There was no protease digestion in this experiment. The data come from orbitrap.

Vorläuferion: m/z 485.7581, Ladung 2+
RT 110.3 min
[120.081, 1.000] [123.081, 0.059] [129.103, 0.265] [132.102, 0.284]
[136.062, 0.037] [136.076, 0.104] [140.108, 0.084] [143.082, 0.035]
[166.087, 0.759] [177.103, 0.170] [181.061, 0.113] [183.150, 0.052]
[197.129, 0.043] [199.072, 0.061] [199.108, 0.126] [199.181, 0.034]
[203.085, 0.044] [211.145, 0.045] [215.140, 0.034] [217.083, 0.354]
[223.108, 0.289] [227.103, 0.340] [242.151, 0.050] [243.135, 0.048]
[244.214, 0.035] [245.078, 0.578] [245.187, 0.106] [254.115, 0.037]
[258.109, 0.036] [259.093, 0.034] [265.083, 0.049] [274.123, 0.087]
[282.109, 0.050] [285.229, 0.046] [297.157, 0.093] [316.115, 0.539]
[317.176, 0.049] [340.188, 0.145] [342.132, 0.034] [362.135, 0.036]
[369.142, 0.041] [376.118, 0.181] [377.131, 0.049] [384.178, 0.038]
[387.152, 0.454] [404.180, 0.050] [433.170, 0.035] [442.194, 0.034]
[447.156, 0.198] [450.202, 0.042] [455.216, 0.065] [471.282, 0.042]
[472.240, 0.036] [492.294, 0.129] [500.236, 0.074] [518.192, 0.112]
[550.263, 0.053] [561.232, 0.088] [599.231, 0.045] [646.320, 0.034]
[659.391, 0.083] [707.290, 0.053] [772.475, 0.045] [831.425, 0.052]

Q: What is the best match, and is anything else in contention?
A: DEAALPELL (confidence 0.99)

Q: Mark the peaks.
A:
mz,ion
132.102,y1+
217.083,a2+
245.078,b2+
245.187,y2+
316.115,b3+
340.188,internal LPE
369.142,b4-H2O+
387.152,b4+
471.282,y4+
472.240,a5+
500.236,b5+